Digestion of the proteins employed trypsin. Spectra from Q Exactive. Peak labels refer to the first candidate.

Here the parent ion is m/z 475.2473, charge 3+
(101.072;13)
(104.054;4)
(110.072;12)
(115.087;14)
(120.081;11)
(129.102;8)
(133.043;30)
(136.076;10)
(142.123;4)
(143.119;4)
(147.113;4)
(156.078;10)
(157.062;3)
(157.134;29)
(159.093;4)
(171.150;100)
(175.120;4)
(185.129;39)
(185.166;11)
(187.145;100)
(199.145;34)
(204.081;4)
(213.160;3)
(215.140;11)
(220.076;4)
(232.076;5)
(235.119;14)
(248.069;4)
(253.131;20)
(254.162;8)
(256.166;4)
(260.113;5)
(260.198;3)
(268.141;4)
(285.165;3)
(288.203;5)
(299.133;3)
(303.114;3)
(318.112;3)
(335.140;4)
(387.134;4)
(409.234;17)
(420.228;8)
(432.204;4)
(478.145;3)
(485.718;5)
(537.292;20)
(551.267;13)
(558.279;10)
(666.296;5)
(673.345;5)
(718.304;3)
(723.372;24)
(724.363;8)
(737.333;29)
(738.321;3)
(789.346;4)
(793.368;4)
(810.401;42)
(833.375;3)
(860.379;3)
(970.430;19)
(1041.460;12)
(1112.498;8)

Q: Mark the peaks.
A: {"101.07": "imm(Q)", "110.07": "imm(H)", "133.04": "imm(C(cam))", "156.08": "y1", "157.13": "int. LA-28", "159.09": "imm(W)", "171.15": "a2", "185.13": "int. LA", "185.17": "int. VL-28", "199.15": "b2", "204.08": "int. AC[+57.0215]-28", "213.16": "int. VL", "220.08": "int. C[+57.0215]S-28", "232.08": "int. AC[+57.0215]", "235.12": "y2-18", "248.07": "int. C[+57.0215]S", "253.13": "y2", "254.16": "int. RP", "256.17": "int. LAA", "303.11": "int. AAC[+57.0215]", "409.23": "y3", "485.72": "y7(2+)", "537.29": "y4", "558.28": "int. SWQR", "723.37": "y5", "793.37": "y6-17", "810.40": "y6", "970.43": "y7", "1041.46": "y8", "1112.50": "y9"}

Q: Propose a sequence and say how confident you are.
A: VVLAAC[+57.0215]SWQRPH
Match confidence: firm, 99%